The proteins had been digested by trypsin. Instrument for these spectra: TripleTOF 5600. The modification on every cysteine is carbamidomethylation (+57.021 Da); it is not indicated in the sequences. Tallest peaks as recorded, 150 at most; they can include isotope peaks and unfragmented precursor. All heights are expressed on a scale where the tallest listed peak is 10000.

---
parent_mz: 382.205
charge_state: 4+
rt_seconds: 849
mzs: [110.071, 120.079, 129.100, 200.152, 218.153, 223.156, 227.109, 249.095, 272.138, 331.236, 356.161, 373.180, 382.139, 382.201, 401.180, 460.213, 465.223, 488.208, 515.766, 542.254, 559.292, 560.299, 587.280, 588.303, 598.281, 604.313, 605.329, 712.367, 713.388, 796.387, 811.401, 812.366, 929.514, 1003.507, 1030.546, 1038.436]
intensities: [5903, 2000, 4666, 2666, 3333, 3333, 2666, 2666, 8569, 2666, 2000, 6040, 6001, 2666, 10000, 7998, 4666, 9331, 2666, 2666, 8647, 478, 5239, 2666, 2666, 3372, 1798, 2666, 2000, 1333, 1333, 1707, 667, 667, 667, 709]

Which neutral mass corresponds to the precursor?
The value is 1524.791 Da, the product of (m/z − 1.00728) and 4.

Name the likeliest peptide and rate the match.
#1 RDESVKVDEHLAK (0.99)

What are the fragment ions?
{"110.071": "H immonium", "218.153": "y2", "272.138": "b2", "331.236": "y3", "373.180": "a3", "382.139": "DEH internal", "401.180": "b3", "488.208": "b4", "587.280": "b5", "598.281": "b10^2", "712.367": "y6"}

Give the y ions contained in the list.
y2, y3 and y6.

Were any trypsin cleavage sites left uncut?
2 in total, after R1 and K6.